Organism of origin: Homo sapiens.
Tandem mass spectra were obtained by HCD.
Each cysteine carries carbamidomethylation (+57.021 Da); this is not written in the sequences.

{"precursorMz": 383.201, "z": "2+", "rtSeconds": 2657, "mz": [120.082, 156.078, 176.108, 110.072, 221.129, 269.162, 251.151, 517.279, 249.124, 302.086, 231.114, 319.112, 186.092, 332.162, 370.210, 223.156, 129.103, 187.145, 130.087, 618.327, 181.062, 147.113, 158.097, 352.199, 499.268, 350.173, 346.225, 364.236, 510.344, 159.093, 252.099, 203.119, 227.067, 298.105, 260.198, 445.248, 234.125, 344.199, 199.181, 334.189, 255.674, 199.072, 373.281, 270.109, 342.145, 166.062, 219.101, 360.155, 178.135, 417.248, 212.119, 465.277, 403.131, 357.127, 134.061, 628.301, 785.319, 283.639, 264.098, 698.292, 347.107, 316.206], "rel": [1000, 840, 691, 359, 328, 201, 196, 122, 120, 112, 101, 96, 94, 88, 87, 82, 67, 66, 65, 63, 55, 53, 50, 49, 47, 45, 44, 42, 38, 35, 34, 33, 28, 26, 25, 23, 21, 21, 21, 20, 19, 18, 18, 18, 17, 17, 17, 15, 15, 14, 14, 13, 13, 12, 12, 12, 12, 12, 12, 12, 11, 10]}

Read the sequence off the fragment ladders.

The neutral mass calculated from the precursor m/z 383.201 and charge 2+ is 764.387 Da.

From the C-terminus, the y series, with water plus one proton (19.018) as its origin:
y1 156.078: +137.060 = H
y2 269.162: +113.084 = L/I
y3 370.210: +101.048 = T
y4 517.279: +147.069 = F
y5 618.327: +101.048 = T
From the end of the y ladder to the whole peptide (MH+): 147.07 = F

Match: FTFTLH, calculated mass 764.386 Da. These steps cannot tell L from I.

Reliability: 0.98
Assignments: immonium H = 110.072, immonium F = 120.082, y1+ = 156.078, a2+ = 221.129, b2-H2O+ = 231.114, b2+ = 249.124, y2-H2O+ = 251.151, y2+ = 269.162, internal TFT-H2O = 332.162, internal TFT = 350.173, y3-H2O+ = 352.199, y3+ = 370.210, y4-H2O+ = 499.268, y4+ = 517.279, y5+ = 618.327